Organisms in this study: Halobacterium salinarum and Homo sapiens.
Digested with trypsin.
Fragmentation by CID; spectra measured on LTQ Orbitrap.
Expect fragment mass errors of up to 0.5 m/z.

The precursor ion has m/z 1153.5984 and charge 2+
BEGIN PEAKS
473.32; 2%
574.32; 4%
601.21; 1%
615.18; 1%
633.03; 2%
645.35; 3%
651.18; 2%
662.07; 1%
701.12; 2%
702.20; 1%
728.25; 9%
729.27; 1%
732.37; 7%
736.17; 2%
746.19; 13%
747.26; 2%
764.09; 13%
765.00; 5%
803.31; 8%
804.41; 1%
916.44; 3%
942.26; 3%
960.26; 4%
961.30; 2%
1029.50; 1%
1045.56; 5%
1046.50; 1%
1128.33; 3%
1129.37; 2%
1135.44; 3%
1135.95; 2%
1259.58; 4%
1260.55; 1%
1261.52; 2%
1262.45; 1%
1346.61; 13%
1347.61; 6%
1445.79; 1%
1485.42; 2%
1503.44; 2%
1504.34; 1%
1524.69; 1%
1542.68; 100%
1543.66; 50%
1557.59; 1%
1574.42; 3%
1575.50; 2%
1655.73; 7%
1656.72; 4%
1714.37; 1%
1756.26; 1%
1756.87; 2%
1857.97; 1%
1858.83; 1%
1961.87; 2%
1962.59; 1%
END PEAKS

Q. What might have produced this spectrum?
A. LGYDTTLPVSVDEIASATGAVAR, 99%

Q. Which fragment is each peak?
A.
y16	1542.68
y16 13C	1543.66
y14	1346.61
b7-H2O	746.19
b7	764.09
y9	803.31
y8	732.37
y17	1655.73
y14 13C	1347.61
y11	1045.56
b7 13C	765.00
y6	574.32
y17 13C	1656.72
y13	1259.58
b9	960.26
y7	645.35
b11-H2O	1128.33
y10	916.44
b9-H2O	942.26
a7	736.17
b7-H2O 13C	747.26
b12	1261.52
y5	473.32
b9 13C	961.30
b20	1961.87
b11-H2O 13C	1129.37
y11 13C	1046.50
b12 13C	1262.45
y9 13C	804.41
y13 13C	1260.55